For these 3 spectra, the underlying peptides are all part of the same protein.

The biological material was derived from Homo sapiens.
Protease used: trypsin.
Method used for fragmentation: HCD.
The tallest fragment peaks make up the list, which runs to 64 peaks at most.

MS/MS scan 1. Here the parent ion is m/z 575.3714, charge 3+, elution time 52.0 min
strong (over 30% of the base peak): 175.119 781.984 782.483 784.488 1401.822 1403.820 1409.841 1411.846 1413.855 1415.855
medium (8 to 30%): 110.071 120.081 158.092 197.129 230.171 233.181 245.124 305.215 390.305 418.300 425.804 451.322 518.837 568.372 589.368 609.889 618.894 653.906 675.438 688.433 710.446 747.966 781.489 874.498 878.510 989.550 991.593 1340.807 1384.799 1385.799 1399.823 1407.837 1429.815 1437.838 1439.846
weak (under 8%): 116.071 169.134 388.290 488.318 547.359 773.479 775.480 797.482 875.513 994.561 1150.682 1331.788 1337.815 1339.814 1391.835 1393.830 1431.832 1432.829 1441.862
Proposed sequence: [+304.2071]-IK[+304.2071]GEVTLLSR
Confidence: 0.99
Annotated peaks: 175.119 [y1+]; 618.894 [b6++]; 874.498 [y8+]; 518.837 [b4++]; 418.300 [b1+]; 688.433 [y6+]; 305.215 [intact tag]; 568.372 [b5++]; 675.438 [b7++]; 609.889 [b6-H2O++]; 390.305 [a1+]; 245.124 [y2-NH3+]; 653.906 [y9++]; 425.804 [b2++]; 158.092 [y1-NH3+]; 589.368 [y5+]; 488.318 [y4+]

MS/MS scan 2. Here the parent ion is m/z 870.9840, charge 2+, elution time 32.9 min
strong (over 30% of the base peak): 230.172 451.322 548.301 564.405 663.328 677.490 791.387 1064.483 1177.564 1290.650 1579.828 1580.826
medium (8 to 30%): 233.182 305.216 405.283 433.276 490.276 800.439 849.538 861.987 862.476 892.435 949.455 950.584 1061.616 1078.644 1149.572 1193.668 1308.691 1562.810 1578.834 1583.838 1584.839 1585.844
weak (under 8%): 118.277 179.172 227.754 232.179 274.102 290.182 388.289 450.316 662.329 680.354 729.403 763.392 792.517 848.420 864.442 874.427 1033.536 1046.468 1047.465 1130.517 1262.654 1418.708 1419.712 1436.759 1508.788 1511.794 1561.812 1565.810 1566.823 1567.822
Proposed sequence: [+304.2071]-QDDQTGDLIK[+304.2071]
Confidence: 0.99
Annotated peaks: 1064.483 [b7+]; 451.322 [y1+]; 663.328 [b3+]; 1177.564 [b8+]; 677.490 [y3+]; 548.301 [b2+]; 1290.650 [b9+]; 564.405 [y2+]; 791.387 [b4+]; 433.276 [b1+]; 849.538 [y5+]; 305.216 [intact tag]; 950.584 [y6+]; 892.435 [b5+]; 1078.644 [y7+]; 1193.668 [y8+]; 1308.691 [y9+]; 1061.616 [y7-NH3+]; 949.455 [b6+]; 1149.572 [a8+]; 862.476 [precursor-NH3++]; 405.283 [a1+]; 861.987 [precursor-H2O++]; 792.517 [y4+]; 864.442 [a5+]; 763.392 [a4+]; 1262.654 [a9+]; 1047.465 [b7-NH3+]; 874.427 [b5-H2O+]; 1046.468 [b7-H2O+]; 274.102 [int(TGD)]

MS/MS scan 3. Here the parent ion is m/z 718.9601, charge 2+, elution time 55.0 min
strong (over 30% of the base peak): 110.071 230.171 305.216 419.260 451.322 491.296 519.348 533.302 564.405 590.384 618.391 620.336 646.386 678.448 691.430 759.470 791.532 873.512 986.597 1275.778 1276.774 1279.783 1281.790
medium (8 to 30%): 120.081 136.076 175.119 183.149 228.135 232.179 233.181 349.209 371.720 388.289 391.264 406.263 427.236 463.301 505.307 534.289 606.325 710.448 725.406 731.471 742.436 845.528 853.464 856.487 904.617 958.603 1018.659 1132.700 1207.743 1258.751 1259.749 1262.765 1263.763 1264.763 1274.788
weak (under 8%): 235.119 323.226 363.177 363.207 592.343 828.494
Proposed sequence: [+304.2071]-NNILNLK[+304.2071]
Confidence: 0.99
Annotated peaks: 646.386 [b3+]; 451.322 [y1+]; 533.302 [b2+]; 873.512 [b5+]; 759.470 [b4+]; 678.448 [y3+]; 791.532 [y4+]; 618.391 [a3+]; 305.216 [intact tag]; 419.260 [b1+]; 564.405 [y2+]; 986.597 [b6+]; 710.448 [precursor-NH3++]; 1018.659 [y6+]; 505.307 [a2+]; 904.617 [y5+]; 731.471 [a4+]; 856.487 [b5-NH3+]; 391.264 [a1+]; 958.603 [a6+]; 228.135 [int(NI)]

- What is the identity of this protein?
  eIF-2-alpha kinase GCN2 (EIF2AK4, Q9P2K8).